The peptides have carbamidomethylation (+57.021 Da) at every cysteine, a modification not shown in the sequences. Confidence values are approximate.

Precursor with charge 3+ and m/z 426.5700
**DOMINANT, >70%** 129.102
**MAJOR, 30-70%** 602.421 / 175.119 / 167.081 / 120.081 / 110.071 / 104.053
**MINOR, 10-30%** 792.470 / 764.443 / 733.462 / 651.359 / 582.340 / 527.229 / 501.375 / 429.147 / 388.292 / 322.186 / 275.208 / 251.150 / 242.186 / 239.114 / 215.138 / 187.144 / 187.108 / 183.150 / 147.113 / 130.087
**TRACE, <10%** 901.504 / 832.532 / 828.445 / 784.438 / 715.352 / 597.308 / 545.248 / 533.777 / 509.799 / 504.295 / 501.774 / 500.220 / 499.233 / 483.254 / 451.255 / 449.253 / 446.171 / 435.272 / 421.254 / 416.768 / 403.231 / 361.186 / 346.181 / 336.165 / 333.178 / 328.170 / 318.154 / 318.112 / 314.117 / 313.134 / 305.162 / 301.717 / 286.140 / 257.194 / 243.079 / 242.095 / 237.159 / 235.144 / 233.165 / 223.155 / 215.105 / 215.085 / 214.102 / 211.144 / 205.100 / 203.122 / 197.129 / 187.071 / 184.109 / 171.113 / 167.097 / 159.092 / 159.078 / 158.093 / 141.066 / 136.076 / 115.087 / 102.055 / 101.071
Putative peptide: QMADVMTLLKK
P(correct): 0.99
PTMs: none
Molecular formula: C55H100N14O16S2
Calculated mass: 1276.6883 Da
Precursor error: -0.1 ppm
Explained intensity: 43%
Species: Dreissena polymorpha
Residues the ladder does not order: Q1-M2, A3-D4
Peak identities: 147.113 -> y1 | 275.208 -> y2 | 388.292 -> y3 | 501.375 -> y4 | 602.421 -> y5 | 301.717 -> y5^2+ | 733.462 -> y6 | 832.532 -> y7 | 416.768 -> y7^2+ | 509.799 -> y9^2+ | 446.171 -> b4 | 129.102 -> y1-H2O | 130.087 -> y1-NH3 | 242.095 -> b2-H2O | 243.079 -> b2-NH3 | 313.134 -> b3-H2O | 314.117 -> b3-NH3 | 429.147 -> b4-NH3 | 527.229 -> b5-H2O | 101.071 -> a1 | 286.140 -> internal-ADV | 318.112 -> internal-MAD | 328.170 -> internal-MTL-H2O | 346.181 -> internal-MTL | 104.053 -> Imm-M

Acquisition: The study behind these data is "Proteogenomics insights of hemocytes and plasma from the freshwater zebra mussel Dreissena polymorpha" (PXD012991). Sample organism: Dreissena polymorpha. Proteins run briefly into SDS-PAGE, excised as a single band, trypsin digested; peptides analysed by LC-MS/MS on a Q Exactive HF. The sample was digested using trypsin.